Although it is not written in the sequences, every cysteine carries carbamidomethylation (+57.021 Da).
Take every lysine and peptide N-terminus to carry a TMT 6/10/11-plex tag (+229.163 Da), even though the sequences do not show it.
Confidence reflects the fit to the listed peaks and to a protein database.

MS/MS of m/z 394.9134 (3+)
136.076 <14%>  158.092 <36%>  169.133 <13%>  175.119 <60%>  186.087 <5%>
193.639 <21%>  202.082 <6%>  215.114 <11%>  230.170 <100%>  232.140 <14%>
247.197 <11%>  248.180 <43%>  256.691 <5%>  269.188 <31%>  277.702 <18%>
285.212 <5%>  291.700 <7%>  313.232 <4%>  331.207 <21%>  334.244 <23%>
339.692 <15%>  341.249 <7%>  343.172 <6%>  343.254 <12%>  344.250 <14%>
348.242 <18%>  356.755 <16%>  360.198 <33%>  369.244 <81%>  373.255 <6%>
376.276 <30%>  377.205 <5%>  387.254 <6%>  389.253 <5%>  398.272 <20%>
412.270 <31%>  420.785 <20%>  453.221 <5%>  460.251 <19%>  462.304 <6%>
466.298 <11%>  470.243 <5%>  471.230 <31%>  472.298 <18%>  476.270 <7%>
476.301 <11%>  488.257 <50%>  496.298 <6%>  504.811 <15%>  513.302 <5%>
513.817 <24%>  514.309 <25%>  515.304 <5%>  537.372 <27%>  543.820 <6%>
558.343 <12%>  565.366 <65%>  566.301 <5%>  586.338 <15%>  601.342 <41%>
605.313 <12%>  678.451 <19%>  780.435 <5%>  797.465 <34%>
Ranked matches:
* RPVLQQGR: very strong
Modifications: only the fixed ones | Formula: C48[13C]4H92N17[15N]O13 | Precursor mass error: -1.0 ppm | Share of listed intensity explained: 50% | Backbone bonds with an ion: 6 of 7 | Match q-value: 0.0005 | Protein: Clathrin heavy chain 1 (CLTC, Q00610) | Residues: 437-444 | Precursor neutral mass: 1181.718 Da | Residues whose order the peaks leave open: P2-V3
Assigned peaks: y1-NH3 at 158.092; y1 at 175.119; internal QG at 186.087; b1++ at 193.639; y2-NH3 at 215.114; whole tag at 230.170; y2 at 232.140; b3++ at 291.700; y3-NH3 at 343.172; b4++ at 348.242; y3 at 360.198; b5++ at 412.270; b2-NH3 at 466.298; y4-NH3 at 471.230; b6++ at 476.301; y4 at 488.257; b7-NH3++ at 496.298; b7++ at 504.811; b3-NH3 at 565.366; y5 at 601.342; b4-NH3 at 678.451; y7-NH3 at 780.435; y7 at 797.465

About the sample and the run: Origin (species): Homo sapiens. Experimental condition: material: lung tissue; clinical group: never-smoker lung adenocarcinoma without EGFR or ALK alteration; extract: tryptic peptides, high-pH reversed-phase fraction, global proteome; fraction: 22. For digestion, trypsin was used. Instrument = Q Exactive; fragmentation = HCD.